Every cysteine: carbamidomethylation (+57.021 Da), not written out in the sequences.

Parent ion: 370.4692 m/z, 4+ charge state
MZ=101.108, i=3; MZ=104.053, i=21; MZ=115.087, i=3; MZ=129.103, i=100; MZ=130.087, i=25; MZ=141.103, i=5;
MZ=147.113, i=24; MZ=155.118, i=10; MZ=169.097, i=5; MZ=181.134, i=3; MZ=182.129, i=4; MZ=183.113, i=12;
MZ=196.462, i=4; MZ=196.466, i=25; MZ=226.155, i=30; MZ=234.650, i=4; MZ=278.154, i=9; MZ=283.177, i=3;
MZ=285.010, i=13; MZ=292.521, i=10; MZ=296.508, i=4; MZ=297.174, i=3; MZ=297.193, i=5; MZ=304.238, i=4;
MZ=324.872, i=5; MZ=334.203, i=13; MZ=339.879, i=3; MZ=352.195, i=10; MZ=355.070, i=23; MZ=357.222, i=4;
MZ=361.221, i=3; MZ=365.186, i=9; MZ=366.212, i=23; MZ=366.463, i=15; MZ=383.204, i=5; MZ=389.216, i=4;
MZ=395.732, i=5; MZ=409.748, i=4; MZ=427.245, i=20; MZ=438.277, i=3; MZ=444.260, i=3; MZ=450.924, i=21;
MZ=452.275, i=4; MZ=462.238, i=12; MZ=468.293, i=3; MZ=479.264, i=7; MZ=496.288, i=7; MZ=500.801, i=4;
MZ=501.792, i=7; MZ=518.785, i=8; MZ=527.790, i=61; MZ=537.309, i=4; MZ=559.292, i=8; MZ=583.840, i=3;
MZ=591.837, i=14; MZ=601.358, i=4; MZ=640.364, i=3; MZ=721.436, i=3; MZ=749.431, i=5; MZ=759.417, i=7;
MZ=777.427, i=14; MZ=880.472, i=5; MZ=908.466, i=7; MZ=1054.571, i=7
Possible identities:
- KAPKPERLPPSMK (prob. 0.99)
Chemical formula: C66H115N19O17S
Calculated mass: 1477.8439 Da
Precursor error: +2.6 ppm
Protein's organism: Homo sapiens
Measured neutral mass: 1477.848 Da
Residues whose order the peaks leave open: E6-L8
Fragment ions: 101.108 a1, 104.053 imm(M), 129.103 y1-18, 130.087 y1-17, 141.103 int. AP-28, 147.113 y1, 169.097 int. AP, 182.129 b2-18, 183.113 b2-17, 226.155 int. PK, 278.154 y2, 297.193 b3, 339.879 b9^3, 352.195 y9^3, 365.186 y3, 366.212 precursor-17^4, 366.463 precursor-17^4 isotope, 383.204 int. PER, 395.732 b7-17^2, 427.245 y11^3, 450.924 y12^3, 452.275 b8-17^2, 462.238 y4, 479.264 y8^2, 496.288 int. PERL, 500.801 b9-17^2, 518.785 y9-18^2, 527.790 y9^2, 559.292 y5, 591.837 y10^2, 601.358 b11^2, 640.364 y11^2, 721.436 int. PKPERL, 1054.571 y9

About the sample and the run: Biological source: Homo sapiens. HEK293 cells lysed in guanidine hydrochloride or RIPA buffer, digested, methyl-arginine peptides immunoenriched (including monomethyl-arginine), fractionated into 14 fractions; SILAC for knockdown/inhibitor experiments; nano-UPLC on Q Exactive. The sample: strain: HEK293; material: cells; fraction: 09. Proteolytic enzyme: trypsin. Method used for fragmentation: HCD.